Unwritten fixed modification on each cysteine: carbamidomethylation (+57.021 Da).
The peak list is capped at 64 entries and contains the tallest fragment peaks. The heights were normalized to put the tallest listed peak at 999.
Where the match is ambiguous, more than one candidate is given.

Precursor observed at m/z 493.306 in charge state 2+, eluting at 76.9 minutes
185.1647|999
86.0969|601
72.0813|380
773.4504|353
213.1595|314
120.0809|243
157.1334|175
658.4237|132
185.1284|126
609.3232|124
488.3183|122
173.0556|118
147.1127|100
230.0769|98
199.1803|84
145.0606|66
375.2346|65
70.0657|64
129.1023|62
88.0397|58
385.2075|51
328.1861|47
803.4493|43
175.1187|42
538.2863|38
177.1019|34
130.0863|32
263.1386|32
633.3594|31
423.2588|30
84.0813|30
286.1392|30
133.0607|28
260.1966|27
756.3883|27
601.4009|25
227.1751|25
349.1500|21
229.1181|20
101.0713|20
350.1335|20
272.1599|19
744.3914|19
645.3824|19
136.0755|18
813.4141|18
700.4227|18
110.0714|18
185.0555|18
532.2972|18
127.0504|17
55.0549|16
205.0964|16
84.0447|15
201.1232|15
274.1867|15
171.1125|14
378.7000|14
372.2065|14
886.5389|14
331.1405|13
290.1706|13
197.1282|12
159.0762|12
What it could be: {"VIDGLLTVR": 0.99}
Modifications: none; Calculated mass: 984.5968 Da; Explained intensity: 64%; Cleavages seen: 8 of 8; Source protein: Peptidyl-prolyl cis-trans isomerase (CNAG_04823, J9VSJ1); Organism: Cryptococcus neoformans; Order not fixed by the main ion series: none
Peak assignments: Imm-V 72.08 | Imm-L/I 86.10 | Imm-D 88.04 | int(GL) 171.11 | y1 175.12 | a2 185.16 | int(LL-CO) 199.18 | int(TV) 201.12 | b2 213.16 | int(LL) 227.18 | int(ID) 229.12 | y2 274.19 | int(IDG) 286.14 | b3 328.19 | y3 375.23 | b4 385.21 | y4 488.32 | y5 601.40 | y6 658.42 | y7 773.45 | y8 886.54
Another precursor seems to contribute: DGGFADYIK [z=2] - y1 147.11 | b2 173.06 | b3 230.08 | y2 260.20 | y3 423.26 | y4 538.29 | y5 609.32 | y6 756.39 | y7 813.41

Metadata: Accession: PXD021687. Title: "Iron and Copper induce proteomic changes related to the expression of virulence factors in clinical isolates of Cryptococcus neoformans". Sample source (organism): Cryptococcus neoformans VNI. Conditions of this sample: strain: clinical isolate 2807 (VNI); material: cytoplasmic protein extract of yeast cells; medium: minimal medium. Protease: trypsin. Spectrometer: Q Exactive HF.